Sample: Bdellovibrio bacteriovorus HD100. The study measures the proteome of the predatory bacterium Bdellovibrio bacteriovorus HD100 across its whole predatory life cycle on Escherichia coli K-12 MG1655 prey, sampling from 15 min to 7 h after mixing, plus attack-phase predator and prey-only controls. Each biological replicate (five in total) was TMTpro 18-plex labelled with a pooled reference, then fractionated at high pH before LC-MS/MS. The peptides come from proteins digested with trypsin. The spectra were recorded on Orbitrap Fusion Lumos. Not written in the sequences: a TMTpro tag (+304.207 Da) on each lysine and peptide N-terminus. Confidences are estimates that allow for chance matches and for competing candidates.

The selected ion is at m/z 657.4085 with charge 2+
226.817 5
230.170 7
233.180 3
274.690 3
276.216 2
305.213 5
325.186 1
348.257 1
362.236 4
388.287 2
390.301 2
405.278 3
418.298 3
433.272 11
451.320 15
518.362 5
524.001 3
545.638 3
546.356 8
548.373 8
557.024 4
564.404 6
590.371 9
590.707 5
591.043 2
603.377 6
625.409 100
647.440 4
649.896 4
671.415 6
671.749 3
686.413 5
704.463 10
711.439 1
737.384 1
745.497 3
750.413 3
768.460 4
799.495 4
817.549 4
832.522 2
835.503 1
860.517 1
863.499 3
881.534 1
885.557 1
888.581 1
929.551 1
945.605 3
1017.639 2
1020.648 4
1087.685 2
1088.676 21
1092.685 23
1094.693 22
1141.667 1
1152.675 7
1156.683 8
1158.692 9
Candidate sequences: {"GAIGM[+15.9949]LK": "75%", "GALGM[+15.9949]LK": "25%"}
Mass alone cannot separate the I and L versions.
Identified fragments (best match): 305.213 -> cleaved tag, 362.236 -> b1, 405.278 -> a2, 433.272 -> b2, 451.320 -> y1, 518.362 -> a3, 546.356 -> b3, 564.404 -> y2, 603.377 -> b4, 625.409 -> prec-64(2+), 647.440 -> y3-64, 686.413 -> b5-64, 704.463 -> y4-64, 711.439 -> y3, 750.413 -> b5, 768.460 -> y4, 799.495 -> b6-64, 817.549 -> y5-64, 835.503 -> a6, 863.499 -> b6, 888.581 -> y6-64